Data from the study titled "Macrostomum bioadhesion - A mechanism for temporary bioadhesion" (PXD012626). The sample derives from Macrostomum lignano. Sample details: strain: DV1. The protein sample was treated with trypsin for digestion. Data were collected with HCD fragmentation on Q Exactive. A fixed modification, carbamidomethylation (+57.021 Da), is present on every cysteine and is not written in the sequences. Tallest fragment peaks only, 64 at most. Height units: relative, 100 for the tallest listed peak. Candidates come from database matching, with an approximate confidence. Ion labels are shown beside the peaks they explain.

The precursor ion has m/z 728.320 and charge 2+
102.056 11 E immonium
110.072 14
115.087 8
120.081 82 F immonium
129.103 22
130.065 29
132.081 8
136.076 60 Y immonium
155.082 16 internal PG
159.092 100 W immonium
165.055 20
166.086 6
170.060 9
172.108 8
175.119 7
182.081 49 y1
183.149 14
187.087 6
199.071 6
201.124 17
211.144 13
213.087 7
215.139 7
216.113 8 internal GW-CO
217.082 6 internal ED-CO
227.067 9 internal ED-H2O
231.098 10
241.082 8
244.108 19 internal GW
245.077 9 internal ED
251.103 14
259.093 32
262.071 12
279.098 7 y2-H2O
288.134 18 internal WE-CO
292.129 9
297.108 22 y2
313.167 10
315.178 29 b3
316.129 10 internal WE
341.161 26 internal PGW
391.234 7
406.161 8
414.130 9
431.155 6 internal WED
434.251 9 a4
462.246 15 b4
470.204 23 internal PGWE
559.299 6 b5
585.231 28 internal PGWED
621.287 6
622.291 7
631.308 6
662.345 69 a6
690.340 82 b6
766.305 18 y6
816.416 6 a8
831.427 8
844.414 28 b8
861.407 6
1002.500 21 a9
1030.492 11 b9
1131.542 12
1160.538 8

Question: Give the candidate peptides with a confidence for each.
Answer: ASRFPMPGWEDY (almost certain)

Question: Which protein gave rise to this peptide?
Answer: Serine hydroxymethyltransferase (A0A1I8GMD5), residues 629 to 640 (other genes whose proteins hold it: 4).

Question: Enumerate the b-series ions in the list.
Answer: b3, b4, b5, b6, b8 and b9.

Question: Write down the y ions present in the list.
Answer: y1, y2 and y6.